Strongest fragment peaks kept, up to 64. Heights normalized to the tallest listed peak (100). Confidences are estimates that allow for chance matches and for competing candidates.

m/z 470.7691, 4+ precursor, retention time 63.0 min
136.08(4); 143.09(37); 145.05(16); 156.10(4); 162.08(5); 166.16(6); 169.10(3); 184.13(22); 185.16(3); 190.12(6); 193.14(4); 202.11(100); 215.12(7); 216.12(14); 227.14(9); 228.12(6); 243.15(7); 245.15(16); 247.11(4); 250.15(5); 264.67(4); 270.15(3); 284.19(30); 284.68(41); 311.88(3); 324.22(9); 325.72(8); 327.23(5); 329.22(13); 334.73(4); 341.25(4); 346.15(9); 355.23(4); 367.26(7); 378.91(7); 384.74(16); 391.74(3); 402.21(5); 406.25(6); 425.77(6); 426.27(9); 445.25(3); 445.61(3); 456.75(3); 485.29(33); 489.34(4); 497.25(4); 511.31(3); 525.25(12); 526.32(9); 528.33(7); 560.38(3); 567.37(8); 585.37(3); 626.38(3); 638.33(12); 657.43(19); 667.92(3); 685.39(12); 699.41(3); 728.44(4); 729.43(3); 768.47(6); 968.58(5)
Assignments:
| m/z | ion |
|---|---|
| 489.34 | y4 |
| 560.38 | y5 |
| 657.43 | y6 |
| 329.22 | y6^2+ |
| 729.43 | y13-17^2+ |
| 525.25 | b4-18 |
| 638.33 | b5-18 |
| 136.08 | imm. Y |
First choice: EYLHLPEEIVPATLKK (tentative, 60%)

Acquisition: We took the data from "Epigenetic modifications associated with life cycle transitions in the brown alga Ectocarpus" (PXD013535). The sample was sourced from Ectocarpus siliculosus. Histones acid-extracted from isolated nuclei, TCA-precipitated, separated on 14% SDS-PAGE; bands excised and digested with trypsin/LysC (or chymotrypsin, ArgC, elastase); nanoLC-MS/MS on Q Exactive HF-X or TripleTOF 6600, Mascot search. Sample conditions: strain: Ec32; material: histones from isolated nuclei; extract: acid-extracted histones, SDS-PAGE gel band, protease digest. The proteins underwent trypsin digestion. The instrument was Q Exactive HF-X, and the fragmentation method was HCD.